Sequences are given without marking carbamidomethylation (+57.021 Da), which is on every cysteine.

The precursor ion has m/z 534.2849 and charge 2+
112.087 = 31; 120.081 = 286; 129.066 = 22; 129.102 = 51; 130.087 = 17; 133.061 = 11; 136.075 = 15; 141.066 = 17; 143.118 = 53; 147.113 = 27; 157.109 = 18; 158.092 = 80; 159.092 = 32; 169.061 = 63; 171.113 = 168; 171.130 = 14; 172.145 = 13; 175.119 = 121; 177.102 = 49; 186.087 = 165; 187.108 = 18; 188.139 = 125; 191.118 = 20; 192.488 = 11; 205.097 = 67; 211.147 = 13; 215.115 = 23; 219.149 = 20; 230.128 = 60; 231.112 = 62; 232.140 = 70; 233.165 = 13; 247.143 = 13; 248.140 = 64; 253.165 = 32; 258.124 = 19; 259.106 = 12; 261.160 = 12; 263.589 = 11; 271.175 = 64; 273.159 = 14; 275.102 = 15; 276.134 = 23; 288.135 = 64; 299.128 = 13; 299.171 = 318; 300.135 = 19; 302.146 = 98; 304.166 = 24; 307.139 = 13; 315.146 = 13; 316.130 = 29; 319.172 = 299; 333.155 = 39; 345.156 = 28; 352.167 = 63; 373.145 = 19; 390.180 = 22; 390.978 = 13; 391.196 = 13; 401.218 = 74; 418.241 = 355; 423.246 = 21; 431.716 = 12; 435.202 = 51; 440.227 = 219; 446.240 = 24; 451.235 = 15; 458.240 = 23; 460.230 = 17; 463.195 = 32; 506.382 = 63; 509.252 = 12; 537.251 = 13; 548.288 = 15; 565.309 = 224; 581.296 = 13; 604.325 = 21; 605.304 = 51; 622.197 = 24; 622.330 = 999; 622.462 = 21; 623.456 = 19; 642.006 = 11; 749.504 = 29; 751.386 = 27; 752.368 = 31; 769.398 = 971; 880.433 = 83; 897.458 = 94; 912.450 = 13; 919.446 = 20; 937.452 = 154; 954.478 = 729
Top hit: IGQFGFVSGR (firm, 99%)
Modifications: none | Molecular formula: C49H74N14O13 | Precursor mass error: -0.7 ppm | Explained intensity: 83% | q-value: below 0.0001 | Precursor neutral mass: 1066.555 Da
Marked peaks:
y1	175.119
y2	232.140
y3	319.172
y4	418.241
y5	565.309
y6	622.330
y7	769.398
y8	897.458
y9	954.478
b2	171.113
b3	299.171
b4	446.240
y1-H2O	157.109
y1-NH3	158.092
y2-NH3	215.115
y3-NH3	302.146
y4-NH3	401.218
y6-H2O	604.325
y6-NH3	605.304
y7-H2O	751.386
y7-NH3	752.368
y8-NH3	880.433
y8-H2O 2+	440.227
y9-NH3	937.452
a2	143.118
a3	271.175
internal FG-CO	177.102
internal GQ	186.087
internal VS	187.108
internal FG	205.097
internal FV-CO	219.149
internal FV	247.143
internal QF-CO	248.140
internal QF	276.134
internal GFV	304.166
internal GQF	333.155
internal FGF	352.167
internal GQFG	390.180
internal GFVS	391.196
internal FGFV	451.235
imm(R-NH3)	112.087
imm(F)	120.081

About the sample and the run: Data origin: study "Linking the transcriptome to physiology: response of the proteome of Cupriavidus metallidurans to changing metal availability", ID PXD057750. This sample is of Cupriavidus metallidurans CH34 origin. Sample details: medium: Tris-buffered mineral salt medium with sodium gluconate. The peptides result from digestion with trypsin. MS2 spectra: HCD, acquired on Orbitrap Exploris 480.